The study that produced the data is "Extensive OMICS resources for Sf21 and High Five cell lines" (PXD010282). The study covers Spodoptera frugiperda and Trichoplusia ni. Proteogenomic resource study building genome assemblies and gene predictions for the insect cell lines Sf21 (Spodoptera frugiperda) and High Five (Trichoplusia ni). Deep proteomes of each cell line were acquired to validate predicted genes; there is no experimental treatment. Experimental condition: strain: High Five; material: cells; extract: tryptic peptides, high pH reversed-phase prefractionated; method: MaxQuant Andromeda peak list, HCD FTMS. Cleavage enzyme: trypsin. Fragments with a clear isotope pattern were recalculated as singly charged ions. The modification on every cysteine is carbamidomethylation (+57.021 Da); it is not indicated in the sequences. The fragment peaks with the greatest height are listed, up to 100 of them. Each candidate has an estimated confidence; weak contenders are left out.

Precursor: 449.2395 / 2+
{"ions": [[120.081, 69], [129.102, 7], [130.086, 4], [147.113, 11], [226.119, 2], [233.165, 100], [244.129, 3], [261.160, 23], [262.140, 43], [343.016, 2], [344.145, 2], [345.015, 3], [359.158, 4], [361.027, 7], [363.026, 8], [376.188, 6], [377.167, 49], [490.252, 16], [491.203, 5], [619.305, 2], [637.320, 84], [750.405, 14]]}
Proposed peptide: FIFIDDK, 0.99
Modified residues: none | Chemical formula: C44H64N8O12 | Precursor error: +0.1 ppm | Share of listed intensity explained: 94% | Bond coverage: 6 of 6 | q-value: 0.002 | Protein match: 2-oxoglutarate and iron-dependent oxygenase domain-containing protein 3-like (LOC113503408, A0A7E5WLD3) | Residues: 258-264 | Taxon: Trichoplusia ni | Measured neutral mass: 896.464 Da | Order not fixed by the main ion series: none
Ions assigned:
- 120.081: Imm-F
- 129.102: y1-H2O+
- 130.086: y1-NH3+
- 147.113: y1+
- 233.165: a2+
- 244.129: y2-H2O+
- 261.160: b2+
- 262.140: y2+
- 344.145: internal IDD
- 359.158: y3-H2O+
- 376.188: internal FID
- 377.167: y3+
- 490.252: y4+
- 619.305: y5-H2O+
- 637.320: y5+
- 750.405: y6+